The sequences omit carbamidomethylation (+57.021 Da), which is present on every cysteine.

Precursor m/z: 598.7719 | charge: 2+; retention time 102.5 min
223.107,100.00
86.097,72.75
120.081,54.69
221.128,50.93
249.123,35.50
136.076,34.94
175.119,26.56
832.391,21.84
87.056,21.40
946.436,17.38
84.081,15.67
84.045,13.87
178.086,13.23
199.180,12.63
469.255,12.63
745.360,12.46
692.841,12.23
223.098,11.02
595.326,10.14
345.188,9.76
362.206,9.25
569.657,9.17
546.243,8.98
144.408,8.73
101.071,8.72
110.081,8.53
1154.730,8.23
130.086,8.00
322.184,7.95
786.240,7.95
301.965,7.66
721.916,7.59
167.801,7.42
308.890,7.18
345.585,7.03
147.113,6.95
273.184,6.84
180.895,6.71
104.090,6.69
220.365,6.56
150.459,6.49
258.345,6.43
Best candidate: SYNSFEFFR (99%)
Modified residues: none; Molecular formula: C57H73N13O16; Monoisotopic mass: 1195.5298 Da; Mass error: -0.5 ppm; Share of listed intensity explained: 46%; Cleavages seen: 6 of 8; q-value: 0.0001; Observed mass: 1195.529 Da; Order not fixed by the main ion series: S1-Y2, F5-E6
Explained peaks: 223.107 a2+, 120.081 immonium F, 136.076 immonium Y, 175.119 y1+, 832.391 y6+, 87.056 immonium N, 946.436 y7+, 84.045 immonium E-H2O, 469.255 y3+, 745.360 y5+, 546.243 y8-H2O++, 322.184 y2+

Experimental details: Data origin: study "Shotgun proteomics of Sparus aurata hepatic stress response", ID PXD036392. Organism(s): Sparus aurata. The proteins underwent trypsin digestion. Spectra were acquired on Q Exactive.